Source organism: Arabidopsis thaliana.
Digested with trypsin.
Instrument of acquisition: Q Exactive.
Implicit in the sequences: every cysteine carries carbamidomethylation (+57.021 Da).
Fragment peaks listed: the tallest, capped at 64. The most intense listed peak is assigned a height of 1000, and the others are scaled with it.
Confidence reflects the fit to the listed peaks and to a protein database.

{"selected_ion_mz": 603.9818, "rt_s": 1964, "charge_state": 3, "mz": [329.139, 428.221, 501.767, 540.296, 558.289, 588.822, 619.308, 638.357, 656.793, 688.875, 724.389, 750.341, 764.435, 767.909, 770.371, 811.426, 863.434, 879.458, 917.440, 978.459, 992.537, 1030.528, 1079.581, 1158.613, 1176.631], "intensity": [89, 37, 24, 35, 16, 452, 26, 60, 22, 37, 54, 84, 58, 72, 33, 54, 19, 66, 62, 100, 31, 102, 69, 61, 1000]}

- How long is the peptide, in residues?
  17 residues.

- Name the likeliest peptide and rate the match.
  TSSSATVPSLDKNDFLK
Confidence in the match: firm
Runners-up: none

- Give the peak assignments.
  1176.631 → y10
588.822 → y10++
767.909 → y14++
1079.581 → y9
879.458 → y7
1158.613 → y10-H2O
638.357 → y11++
764.435 → y6
811.426 → y15++
724.389 → y13++
688.875 → y12++
540.296 → y9++
992.537 → y8
619.308 → y5-NH3

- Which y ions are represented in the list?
  y6, y7, y8, y9, y10, y11, y12, y13, y14 and y15.

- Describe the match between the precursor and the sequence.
  m/z calculated: 603.9791. Resulting error: +4.4 ppm.

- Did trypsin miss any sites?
  Number missed: 1, directly after K12.

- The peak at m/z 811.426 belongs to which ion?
  m/z 811.426: y15++, the last 15 residues (SSATVPSLDKNDFLK), charge 2+.